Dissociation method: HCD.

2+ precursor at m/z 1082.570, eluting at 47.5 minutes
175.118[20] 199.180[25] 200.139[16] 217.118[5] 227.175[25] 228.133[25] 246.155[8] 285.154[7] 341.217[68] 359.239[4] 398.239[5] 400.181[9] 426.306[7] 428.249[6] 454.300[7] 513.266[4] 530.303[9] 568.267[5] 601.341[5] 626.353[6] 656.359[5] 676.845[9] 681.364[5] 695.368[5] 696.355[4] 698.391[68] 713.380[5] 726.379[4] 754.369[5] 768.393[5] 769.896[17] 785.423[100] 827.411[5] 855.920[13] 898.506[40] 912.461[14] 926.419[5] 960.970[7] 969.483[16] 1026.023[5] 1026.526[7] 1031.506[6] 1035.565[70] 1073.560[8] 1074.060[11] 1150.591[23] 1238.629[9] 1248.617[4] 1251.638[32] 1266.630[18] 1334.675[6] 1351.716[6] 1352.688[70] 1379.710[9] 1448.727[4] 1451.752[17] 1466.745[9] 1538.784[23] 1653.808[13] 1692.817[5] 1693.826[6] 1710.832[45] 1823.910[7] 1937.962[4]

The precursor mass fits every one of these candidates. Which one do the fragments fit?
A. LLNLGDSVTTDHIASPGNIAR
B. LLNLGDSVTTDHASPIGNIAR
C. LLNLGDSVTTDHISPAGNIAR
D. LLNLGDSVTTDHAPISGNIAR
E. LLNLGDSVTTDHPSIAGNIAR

C
Matched b and y ions: 31 for A, 29 for B, 34 for C, 29 for D and 30 for E.

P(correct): 0.99
Annotated peaks:
y1 175.118
y2 246.155
y3 359.239
y5 530.303
y6 601.341
y7 698.391
y8 785.423
y9 898.506
y10 1035.565
y11 1150.591
y12 1251.638
y13 1352.688
y13++ 676.845
y14 1451.752
y14++ 726.379
y15 1538.784
y15++ 769.896
y16 1653.808
y16++ 827.411
y17 1710.832
y17++ 855.920
y18 1823.910
y18++ 912.461
y19 1937.962
y19++ 969.483
y20++ 1026.023
b2 227.175
b3 341.217
b4 454.300
b6 626.353
b7 713.380
b12 1266.630
b13 1379.710
b14 1466.745
y7-NH3 681.364
y8-NH3 768.393
y13-H2O 1334.675
y17-H2O 1692.817
y19-NH3++ 960.970
b7-H2O 695.368
b7-NH3 696.355
b12-H2O 1248.617
b14-H2O 1448.727
a2 199.180
a4 426.306
a12 1238.629
a13 1351.716
parent-H2O++ 1073.560
parent-NH3++ 1074.060
int LN-CO 200.139
int LN 228.133
int NLG 285.154
int LNLG 398.239
int NLGD 400.181
y20++ 13C 1026.526
y17-H2O 13C 1693.826